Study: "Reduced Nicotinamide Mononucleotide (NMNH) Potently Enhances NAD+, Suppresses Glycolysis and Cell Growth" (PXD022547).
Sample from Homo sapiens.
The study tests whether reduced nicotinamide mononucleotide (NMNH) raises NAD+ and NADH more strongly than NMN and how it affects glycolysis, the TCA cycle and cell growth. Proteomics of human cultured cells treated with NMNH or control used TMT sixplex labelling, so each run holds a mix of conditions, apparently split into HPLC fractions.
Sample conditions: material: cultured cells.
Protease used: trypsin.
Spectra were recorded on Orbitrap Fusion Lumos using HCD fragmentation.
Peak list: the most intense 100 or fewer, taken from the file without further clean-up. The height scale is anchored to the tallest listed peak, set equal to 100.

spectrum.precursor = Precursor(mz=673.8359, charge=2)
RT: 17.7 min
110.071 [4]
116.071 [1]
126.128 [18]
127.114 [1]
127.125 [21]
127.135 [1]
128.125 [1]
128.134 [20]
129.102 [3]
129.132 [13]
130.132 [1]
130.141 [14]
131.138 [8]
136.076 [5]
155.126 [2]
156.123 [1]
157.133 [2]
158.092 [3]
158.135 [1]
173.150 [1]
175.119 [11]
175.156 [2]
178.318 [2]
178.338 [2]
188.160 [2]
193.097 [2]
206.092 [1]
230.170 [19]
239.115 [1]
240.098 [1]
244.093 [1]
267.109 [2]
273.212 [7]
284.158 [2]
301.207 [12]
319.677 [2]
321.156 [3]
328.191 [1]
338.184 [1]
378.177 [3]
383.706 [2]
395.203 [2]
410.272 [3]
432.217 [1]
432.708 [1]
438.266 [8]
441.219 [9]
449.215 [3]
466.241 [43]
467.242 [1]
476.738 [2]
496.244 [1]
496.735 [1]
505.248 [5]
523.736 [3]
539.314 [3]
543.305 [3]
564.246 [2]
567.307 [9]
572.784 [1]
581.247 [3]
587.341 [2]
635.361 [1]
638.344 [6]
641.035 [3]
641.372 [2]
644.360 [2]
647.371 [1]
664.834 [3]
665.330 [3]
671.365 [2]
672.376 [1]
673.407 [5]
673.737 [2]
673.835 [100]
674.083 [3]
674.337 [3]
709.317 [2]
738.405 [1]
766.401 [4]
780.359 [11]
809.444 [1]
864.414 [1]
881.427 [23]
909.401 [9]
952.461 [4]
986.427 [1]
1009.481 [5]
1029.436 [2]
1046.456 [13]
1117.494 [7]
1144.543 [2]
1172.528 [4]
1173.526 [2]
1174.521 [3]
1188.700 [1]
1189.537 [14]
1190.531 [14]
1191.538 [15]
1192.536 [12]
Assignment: (tmt)-AHEAQDAGYR - 99%
Mass error: -0.4 ppm
Cleavages seen: 9 of 9
Order not shown by the fragments: none
Peak labels:
mz,ion
110.07,H immonium
126.13,tag reporter
127.13,tag reporter
127.14,tag reporter
128.13,tag reporter
128.13,tag reporter
129.13,tag reporter
130.13,tag reporter
130.14,tag reporter
131.14,tag reporter
136.08,Y immonium
158.09,y1-NH3
175.12,y1
230.17,whole tag
239.12,HE-CO internal
244.09,QD internal
267.11,HE internal
273.21,a1
301.21,b1
321.16,y2-NH3
338.18,y2
378.18,y3-NH3
383.71,b5^2
395.20,y3
410.27,a2
432.22,b6-H2O^2
432.71,b6-NH3^2
438.27,b2
441.22,b6^2
449.22,y4-NH3
466.24,y4
467.24,y4 13C
476.74,b7^2
496.24,b8-H2O^2
496.74,b8-NH3^2
505.25,b8^2
523.74,y9^2
539.31,a3
564.25,y5-NH3
567.31,b3
638.34,b4
664.83,prec-H2O^2
665.33,prec-NH3^2
673.84,prec^2
674.34,prec^2 13C
709.32,y6
738.41,a5
766.40,b5
780.36,y7
864.41,b6-NH3
881.43,b6
909.40,y8
952.46,b7
1009.48,b8
1029.44,y9-NH3
1046.46,y9